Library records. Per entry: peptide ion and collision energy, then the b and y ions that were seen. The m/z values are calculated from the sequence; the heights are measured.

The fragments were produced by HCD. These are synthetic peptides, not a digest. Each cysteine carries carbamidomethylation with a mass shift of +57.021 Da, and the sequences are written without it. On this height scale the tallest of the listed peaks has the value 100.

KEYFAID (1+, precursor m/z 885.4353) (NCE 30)
247.129 11 y2
258.145 32 b2
318.166 8 y3
421.208 48 b3
568.277 47 b4
628.298 8 y5
639.314 100 b5
752.398 74 b6

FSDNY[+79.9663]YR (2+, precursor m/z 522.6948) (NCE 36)
175.119 32 y1
235.108 10 b2
338.182 20 y2
581.212 21 y3
695.255 83 y4
810.282 77 y5
897.314 100 y6

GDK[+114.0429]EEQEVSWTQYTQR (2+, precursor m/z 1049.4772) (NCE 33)
175.119 13 y1
303.178 6 y2
404.225 18 y3
415.194 23 b3
544.236 15 b4
567.289 17 y4
673.279 10 b5
695.347 20 y5
796.395 32 y6
930.380 8 b7
982.474 27 y7
1069.506 100 y8
1168.575 54 y9
1297.617 36 y10
1425.676 32 y11
1554.718 25 y12
1683.761 14 y13